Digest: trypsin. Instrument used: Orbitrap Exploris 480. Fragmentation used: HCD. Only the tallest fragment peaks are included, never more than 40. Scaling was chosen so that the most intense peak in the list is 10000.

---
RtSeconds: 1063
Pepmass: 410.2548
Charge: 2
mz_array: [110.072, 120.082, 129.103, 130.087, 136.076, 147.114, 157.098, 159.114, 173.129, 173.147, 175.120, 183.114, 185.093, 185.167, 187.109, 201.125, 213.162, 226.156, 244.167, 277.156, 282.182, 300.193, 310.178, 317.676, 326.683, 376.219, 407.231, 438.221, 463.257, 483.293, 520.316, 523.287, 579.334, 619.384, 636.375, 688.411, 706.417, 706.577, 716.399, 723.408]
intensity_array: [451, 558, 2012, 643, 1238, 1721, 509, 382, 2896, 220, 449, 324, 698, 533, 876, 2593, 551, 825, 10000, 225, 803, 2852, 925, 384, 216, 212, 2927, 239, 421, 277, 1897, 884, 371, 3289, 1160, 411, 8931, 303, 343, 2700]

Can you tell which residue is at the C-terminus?
K, lysine.

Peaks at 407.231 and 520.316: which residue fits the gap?
Spacing 113.085 -> leucine or isoleucine (L/I), residue mass 113.084.

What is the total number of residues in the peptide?
Peptide length = 7 residues.

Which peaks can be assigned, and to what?
y1 +K 147.114, y2 +P 244.167, y3 +Y 407.231, y4 +L 520.316, y5 +V 619.384, y6 +S 706.417, b2 +IS 201.125, b3 +V 300.193, y1-H2O 129.103, y1-NH3 130.087, y2-H2O 226.156, y6-H2O 688.411, b2-H2O 183.114, b3-H2O 282.182, a2 173.129, internal SV-CO 159.114, internal VL-CO 185.167, internal SV 187.109, internal VL 213.162, internal LY 277.156, internal SVLY 463.257, imm Y 136.076

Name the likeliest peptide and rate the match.
ISVLYPK - 99%

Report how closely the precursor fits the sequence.
The theoretical value, m/z 410.2524, yields a relative error of +5.9 ppm.

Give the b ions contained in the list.
b2 and b3.

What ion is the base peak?
Ion: y2. m/z: 244.167. Corresponds to the last 2 residues (PK), charge 1+.

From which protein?
Deoxyribonucleoside regulator (DEACI_1495, A0A8S0WFA6), residues 53 to 59.